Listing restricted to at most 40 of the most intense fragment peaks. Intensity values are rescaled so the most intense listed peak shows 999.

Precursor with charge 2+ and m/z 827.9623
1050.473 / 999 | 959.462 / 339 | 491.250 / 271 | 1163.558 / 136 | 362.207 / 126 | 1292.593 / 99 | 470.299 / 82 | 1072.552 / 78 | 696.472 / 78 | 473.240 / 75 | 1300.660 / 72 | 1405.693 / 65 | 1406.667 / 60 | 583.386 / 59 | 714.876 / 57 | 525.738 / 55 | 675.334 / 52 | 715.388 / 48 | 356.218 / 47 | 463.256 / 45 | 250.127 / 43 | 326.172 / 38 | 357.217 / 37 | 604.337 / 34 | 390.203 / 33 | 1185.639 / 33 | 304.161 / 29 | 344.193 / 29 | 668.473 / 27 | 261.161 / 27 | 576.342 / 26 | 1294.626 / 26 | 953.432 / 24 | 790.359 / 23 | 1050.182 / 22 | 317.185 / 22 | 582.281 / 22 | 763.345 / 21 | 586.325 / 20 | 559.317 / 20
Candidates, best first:
1) LLKDLLPVMDNLDR (highly likely, 90%)
Modified residues: none | Calculated mass: 1653.9124 Da | Precursor error: -1.4 ppm | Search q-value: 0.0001 | Protein match: Protein GrpE (grpE, P95333) | Protein positions: 112-125 | Observed mass: 1653.910 Da | Order taken from the database: P7-V8, M9-R14
Ions assigned:
1050.473 / 999 none | 959.462 / 339 y8 | 491.250 / 271 none | 1163.558 / 136 none | 362.207 / 126 none | 1292.593 / 99 none | 470.299 / 82 b4 | 1072.552 / 78 y9 | 696.472 / 78 b6 | 473.240 / 75 none | 1300.660 / 72 y11 | 1405.693 / 65 none | 1406.667 / 60 none | 583.386 / 59 b5 | 714.876 / 57 y12^2 | 525.738 / 55 none | 675.334 / 52 none | 715.388 / 48 none | 356.218 / 47 none | 463.256 / 45 none | 250.127 / 43 none | 326.172 / 38 none | 357.217 / 37 int. LKD | 604.337 / 34 none | 390.203 / 33 none | 1185.639 / 33 y10 | 304.161 / 29 none | 344.193 / 29 none | 668.473 / 27 a6 | 261.161 / 27 none | 576.342 / 26 none | 1294.626 / 26 none | 953.432 / 24 none | 790.359 / 23 none | 1050.182 / 22 none | 317.185 / 22 none | 582.281 / 22 none | 763.345 / 21 y6 | 586.325 / 20 none | 559.317 / 20 none
Probably co-isolated: TFLEIPYDELEER, 2+, precursor 827.40. Ions: 304.161 y2, 362.207 b3, 491.250 b4, 604.337 b5, 675.334 y5, 790.359 y6, 953.432 y7, 1050.473 y8, 1163.558 y9, 1405.693 y11

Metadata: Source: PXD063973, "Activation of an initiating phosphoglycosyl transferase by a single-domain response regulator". Sample species: Myxococcus xanthus DK 1622. Conditions of this sample: strain: DK1622 background; material: cells. Protease for the digest: trypsin. Measured on Orbitrap Exploris 480 (HCD).